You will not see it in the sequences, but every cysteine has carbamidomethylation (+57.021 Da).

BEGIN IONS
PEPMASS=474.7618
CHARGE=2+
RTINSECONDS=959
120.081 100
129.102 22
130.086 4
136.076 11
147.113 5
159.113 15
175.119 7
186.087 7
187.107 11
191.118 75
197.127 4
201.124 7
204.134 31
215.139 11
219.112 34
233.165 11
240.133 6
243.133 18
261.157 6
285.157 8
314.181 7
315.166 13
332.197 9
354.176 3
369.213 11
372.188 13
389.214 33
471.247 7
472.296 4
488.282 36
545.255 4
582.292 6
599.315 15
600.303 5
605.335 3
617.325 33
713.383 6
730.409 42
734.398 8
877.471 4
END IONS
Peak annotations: no ion series assigned
Match: no confident match
Observed mass: 947.509 Da

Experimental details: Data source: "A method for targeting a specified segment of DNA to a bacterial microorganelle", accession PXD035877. The biological source of the sample is Escherichia coli. Conditions of this sample: strain: JW0336 (Keio collection, lacI deletion); material: affinity-purified Pdu microcompartments; treatment: L-arabinose induction; dose: 0.4% L-arabinose; time: 1 h induction; medium: M9 minimal medium with 0.2% glucose; extract: SDS-PAGE gel band tryptic digest; method: nanoLC C18, solariX XR FT-ICR, HCD MS/MS. Enzyme: trypsin. Fragmentation technique: HCD.